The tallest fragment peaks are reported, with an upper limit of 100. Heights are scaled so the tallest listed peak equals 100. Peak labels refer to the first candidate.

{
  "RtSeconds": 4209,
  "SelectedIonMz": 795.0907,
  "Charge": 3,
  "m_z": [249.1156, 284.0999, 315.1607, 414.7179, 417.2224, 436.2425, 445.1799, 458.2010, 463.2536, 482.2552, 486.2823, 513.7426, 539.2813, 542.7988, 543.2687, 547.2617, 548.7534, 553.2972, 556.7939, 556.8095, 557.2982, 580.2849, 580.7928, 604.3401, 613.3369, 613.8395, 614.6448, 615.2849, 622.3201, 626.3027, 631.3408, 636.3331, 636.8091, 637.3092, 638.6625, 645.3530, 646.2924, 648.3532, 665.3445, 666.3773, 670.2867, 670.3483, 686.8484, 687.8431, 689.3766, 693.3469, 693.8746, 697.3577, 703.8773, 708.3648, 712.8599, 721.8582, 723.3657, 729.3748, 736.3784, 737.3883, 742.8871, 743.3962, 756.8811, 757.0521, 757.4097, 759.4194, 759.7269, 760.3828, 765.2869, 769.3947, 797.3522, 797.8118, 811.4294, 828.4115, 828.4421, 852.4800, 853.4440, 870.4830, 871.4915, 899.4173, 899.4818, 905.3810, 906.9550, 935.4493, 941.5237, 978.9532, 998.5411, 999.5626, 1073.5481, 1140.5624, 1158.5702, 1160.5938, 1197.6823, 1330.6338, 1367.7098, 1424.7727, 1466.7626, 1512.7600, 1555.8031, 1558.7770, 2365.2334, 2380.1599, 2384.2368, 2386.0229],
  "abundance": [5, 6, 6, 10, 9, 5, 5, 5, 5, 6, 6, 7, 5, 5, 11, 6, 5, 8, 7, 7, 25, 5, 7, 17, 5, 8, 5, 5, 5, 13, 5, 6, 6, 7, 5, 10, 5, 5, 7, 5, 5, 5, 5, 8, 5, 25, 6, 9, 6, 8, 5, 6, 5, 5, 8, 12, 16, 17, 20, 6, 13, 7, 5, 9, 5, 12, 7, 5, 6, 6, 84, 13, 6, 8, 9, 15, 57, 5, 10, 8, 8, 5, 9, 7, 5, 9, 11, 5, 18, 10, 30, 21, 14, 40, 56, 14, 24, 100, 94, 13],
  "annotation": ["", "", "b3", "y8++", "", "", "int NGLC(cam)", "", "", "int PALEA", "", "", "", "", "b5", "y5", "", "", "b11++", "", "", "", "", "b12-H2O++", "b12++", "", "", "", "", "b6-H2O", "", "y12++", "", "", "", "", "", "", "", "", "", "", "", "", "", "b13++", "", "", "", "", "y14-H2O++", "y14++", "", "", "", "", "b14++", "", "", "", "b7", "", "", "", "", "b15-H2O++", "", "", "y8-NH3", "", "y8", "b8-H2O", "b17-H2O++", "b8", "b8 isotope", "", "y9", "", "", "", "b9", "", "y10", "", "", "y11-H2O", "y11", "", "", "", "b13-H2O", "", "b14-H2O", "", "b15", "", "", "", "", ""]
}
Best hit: EGKDLTIIANGLC(cam)VAPALEAAEK
Estimated probability: 0.99
Next best: n/a
Modified residues: carbamidomethylation on C13
Chemical formula: C103H175N27O35S
Error: +1.6 ppm
Matched intensity: 39%
Bond coverage: 11 of 22
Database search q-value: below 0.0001
Stretches of unproven order: E1-K3, D4-L5, T6-I7, N10-G11, P16-L18, E19-K23

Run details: Digestion protease: trypsin.